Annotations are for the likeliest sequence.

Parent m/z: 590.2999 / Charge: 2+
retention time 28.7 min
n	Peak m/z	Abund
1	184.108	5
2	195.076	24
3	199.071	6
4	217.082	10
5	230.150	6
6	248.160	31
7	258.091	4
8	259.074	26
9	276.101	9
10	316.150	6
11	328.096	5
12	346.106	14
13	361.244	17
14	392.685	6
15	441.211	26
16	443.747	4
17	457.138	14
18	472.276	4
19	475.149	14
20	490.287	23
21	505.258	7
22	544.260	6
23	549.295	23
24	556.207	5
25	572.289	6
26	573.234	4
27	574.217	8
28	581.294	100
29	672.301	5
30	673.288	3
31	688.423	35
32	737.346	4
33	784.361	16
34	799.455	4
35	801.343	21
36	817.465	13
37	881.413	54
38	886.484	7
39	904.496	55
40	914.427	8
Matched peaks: {"y2 +TK": 248.160, "y3 +I": 361.244, "y4 +E": 490.287, "y6 +VV": 688.423, "y7 +E": 817.465, "y8 +S": 904.496, "b2 +QM(ox)": 276.101, "y2-18": 230.150, "y4-18": 472.276, "y7-18": 799.455, "y8-18": 886.484, "y8-18^2": 443.747, "b2-18": 258.091, "b2-17": 259.074, "b3-17": 346.106, "b4-17": 475.149, "b5-18": 573.234, "b5-17": 574.217, "b6-18": 672.301, "b6-17": 673.288, "b7-18": 801.343, "b8-18": 914.427, "parent-18^2": 581.294, "int SE-18": 199.071, "int SE": 217.082, "int SEV": 316.150}
Call: QM(ox)SEVVEITK (near certain, 99%)
Modifications: oxidation on M2
Formula: C49H86N12O19S
Error: -0.0 ppm
Matched intensity: 68%
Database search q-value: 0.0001
Organism: Chaetomium thermophilum
Observed mass: 1178.585 Da
Residues whose order the peaks leave open: Q1-M2, T9-K10

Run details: This sample is of Thermochaetoides thermophila origin. Purified complex I reduced with TCEP, alkylated with IAA, digested on S-Trap, C18 desalted; nanoLC on 50 cm C18 column, 45 min gradient, Orbitrap Fusion Lumos data-dependent HCD. Conditions of this sample: material: purified mitochondrial complex I. Proteolytic enzyme: trypsin. The instrument was Orbitrap Fusion Lumos, and the fragmentation method was HCD.